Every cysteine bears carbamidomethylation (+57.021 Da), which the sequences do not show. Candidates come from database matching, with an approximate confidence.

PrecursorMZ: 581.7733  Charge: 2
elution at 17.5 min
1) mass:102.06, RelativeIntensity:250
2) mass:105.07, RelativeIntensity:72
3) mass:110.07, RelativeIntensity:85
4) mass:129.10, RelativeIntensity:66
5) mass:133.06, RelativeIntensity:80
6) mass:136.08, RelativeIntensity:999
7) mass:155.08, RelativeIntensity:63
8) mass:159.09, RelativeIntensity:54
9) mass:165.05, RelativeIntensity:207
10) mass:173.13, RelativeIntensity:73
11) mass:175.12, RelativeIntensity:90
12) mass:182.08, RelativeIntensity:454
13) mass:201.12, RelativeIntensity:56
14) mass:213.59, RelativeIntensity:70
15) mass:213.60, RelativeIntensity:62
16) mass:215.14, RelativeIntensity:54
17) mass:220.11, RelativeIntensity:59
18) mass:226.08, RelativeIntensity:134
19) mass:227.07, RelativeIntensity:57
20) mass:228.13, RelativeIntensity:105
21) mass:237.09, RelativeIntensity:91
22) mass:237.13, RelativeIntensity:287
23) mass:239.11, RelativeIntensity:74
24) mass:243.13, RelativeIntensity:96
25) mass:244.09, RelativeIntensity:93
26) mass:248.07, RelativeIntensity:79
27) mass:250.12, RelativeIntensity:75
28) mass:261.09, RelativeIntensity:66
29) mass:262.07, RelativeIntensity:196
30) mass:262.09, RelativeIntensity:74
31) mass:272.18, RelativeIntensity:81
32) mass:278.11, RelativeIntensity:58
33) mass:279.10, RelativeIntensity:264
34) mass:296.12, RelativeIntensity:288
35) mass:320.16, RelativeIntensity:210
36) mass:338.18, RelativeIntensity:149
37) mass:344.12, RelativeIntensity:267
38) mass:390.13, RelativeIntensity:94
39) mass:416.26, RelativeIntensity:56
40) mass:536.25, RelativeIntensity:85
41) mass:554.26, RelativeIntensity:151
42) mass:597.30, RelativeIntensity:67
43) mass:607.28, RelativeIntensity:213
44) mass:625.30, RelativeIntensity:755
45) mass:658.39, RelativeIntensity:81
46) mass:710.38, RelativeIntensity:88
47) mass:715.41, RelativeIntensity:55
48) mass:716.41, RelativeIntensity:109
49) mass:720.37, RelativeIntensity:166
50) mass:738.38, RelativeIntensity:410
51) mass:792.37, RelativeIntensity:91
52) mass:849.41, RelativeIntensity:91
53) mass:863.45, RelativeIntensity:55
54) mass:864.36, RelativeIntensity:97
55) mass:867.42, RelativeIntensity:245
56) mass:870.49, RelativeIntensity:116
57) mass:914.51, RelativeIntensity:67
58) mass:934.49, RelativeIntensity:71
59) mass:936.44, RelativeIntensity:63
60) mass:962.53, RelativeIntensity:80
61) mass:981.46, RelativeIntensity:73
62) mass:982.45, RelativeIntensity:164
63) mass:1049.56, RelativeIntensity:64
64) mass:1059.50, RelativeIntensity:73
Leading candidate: VHTSEALENY (99%)
Molecular formula: C50H75N13O19; Precursor error: +1.6 ppm; Intensity explained: 61%; Neutral mass: 1161.532 Da; Specificity: one end was not made by the enzyme; Order not fixed by the main ion series: V1-H2, S4-E5
Assigned peaks:
1) mass:102.06, RelativeIntensity:250, label:Imm-E
2) mass:105.07, RelativeIntensity:72, label:unknown
3) mass:110.07, RelativeIntensity:85, label:Imm-H
4) mass:129.10, RelativeIntensity:66, label:unknown
5) mass:133.06, RelativeIntensity:80, label:unknown
6) mass:136.08, RelativeIntensity:999, label:Imm-Y
7) mass:155.08, RelativeIntensity:63, label:unknown
8) mass:159.09, RelativeIntensity:54, label:unknown
9) mass:165.05, RelativeIntensity:207, label:unknown
10) mass:173.13, RelativeIntensity:73, label:unknown
11) mass:175.12, RelativeIntensity:90, label:unknown
12) mass:182.08, RelativeIntensity:454, label:y1
13) mass:201.12, RelativeIntensity:56, label:unknown
14) mass:213.59, RelativeIntensity:70, label:unknown
15) mass:213.60, RelativeIntensity:62, label:unknown
16) mass:215.14, RelativeIntensity:54, label:LE-CO internal
17) mass:220.11, RelativeIntensity:59, label:unknown
18) mass:226.08, RelativeIntensity:134, label:EN-H2O internal
19) mass:227.07, RelativeIntensity:57, label:unknown
20) mass:228.13, RelativeIntensity:105, label:unknown
21) mass:237.09, RelativeIntensity:91, label:unknown
22) mass:237.13, RelativeIntensity:287, label:b2
23) mass:239.11, RelativeIntensity:74, label:HT internal
24) mass:243.13, RelativeIntensity:96, label:LE internal
25) mass:244.09, RelativeIntensity:93, label:EN internal
26) mass:248.07, RelativeIntensity:79, label:unknown
27) mass:250.12, RelativeIntensity:75, label:unknown
28) mass:261.09, RelativeIntensity:66, label:unknown
29) mass:262.07, RelativeIntensity:196, label:unknown
30) mass:262.09, RelativeIntensity:74, label:unknown
31) mass:272.18, RelativeIntensity:81, label:unknown
32) mass:278.11, RelativeIntensity:58, label:y2-H2O
33) mass:279.10, RelativeIntensity:264, label:y2-NH3
34) mass:296.12, RelativeIntensity:288, label:y2
35) mass:320.16, RelativeIntensity:210, label:unknown
36) mass:338.18, RelativeIntensity:149, label:b3
37) mass:344.12, RelativeIntensity:267, label:unknown
38) mass:390.13, RelativeIntensity:94, label:unknown
39) mass:416.26, RelativeIntensity:56, label:unknown
40) mass:536.25, RelativeIntensity:85, label:b5-H2O
41) mass:554.26, RelativeIntensity:151, label:b5
42) mass:597.30, RelativeIntensity:67, label:a6
43) mass:607.28, RelativeIntensity:213, label:b6-H2O
44) mass:625.30, RelativeIntensity:755, label:b6
45) mass:658.39, RelativeIntensity:81, label:unknown
46) mass:710.38, RelativeIntensity:88, label:a7
47) mass:715.41, RelativeIntensity:55, label:unknown
48) mass:716.41, RelativeIntensity:109, label:unknown
49) mass:720.37, RelativeIntensity:166, label:b7-H2O
50) mass:738.38, RelativeIntensity:410, label:b7
51) mass:792.37, RelativeIntensity:91, label:unknown
52) mass:849.41, RelativeIntensity:91, label:b8-H2O
53) mass:863.45, RelativeIntensity:55, label:unknown
54) mass:864.36, RelativeIntensity:97, label:unknown
55) mass:867.42, RelativeIntensity:245, label:b8
56) mass:870.49, RelativeIntensity:116, label:unknown
57) mass:914.51, RelativeIntensity:67, label:unknown
58) mass:934.49, RelativeIntensity:71, label:unknown
59) mass:936.44, RelativeIntensity:63, label:unknown
60) mass:962.53, RelativeIntensity:80, label:unknown
61) mass:981.46, RelativeIntensity:73, label:b9
62) mass:982.45, RelativeIntensity:164, label:unknown
63) mass:1049.56, RelativeIntensity:64, label:unknown
64) mass:1059.50, RelativeIntensity:73, label:unknown

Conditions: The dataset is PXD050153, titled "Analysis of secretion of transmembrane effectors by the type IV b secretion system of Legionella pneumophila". Sample from Legionella pneumophila. The proteins were cleaved with trypsin. Precursors were fragmented using HCD; instrument: Q Exactive.